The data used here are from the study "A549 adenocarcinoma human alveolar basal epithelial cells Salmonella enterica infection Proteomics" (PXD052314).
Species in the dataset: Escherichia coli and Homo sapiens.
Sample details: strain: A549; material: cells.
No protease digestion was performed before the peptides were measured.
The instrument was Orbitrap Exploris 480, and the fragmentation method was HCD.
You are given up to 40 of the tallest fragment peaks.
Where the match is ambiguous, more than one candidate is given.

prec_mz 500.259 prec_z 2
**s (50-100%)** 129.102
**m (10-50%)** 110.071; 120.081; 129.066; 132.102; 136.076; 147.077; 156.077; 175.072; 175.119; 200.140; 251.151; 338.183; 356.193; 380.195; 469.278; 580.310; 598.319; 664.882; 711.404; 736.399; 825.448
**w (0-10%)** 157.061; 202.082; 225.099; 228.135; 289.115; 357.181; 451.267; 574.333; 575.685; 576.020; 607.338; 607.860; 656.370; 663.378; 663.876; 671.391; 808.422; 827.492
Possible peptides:
1. SSNLELHSL	firm
Chemical formula: C42H70N12O16; Theoretical neutral mass: 998.5033 Da; Order not shown by the fragments: H7-S8
Ion assignments: 110.071 imm(H), 147.077 a2, 356.193 y3, 598.319 y5, 175.072 b2, 469.278 y4, 711.404 y6, 825.448 y7, 580.310 y5-H2O, 251.151 internal-LH, 200.140 internal-NL-CO, 338.183 y3-H2O, 380.195 internal-ELH, 132.102 y1, 808.422 y7-NH3, 289.115 b3, 451.267 y4-H2O, 202.082 internal-SN, 225.099 internal-HS, 228.135 internal-NL, 157.061 b2-H2O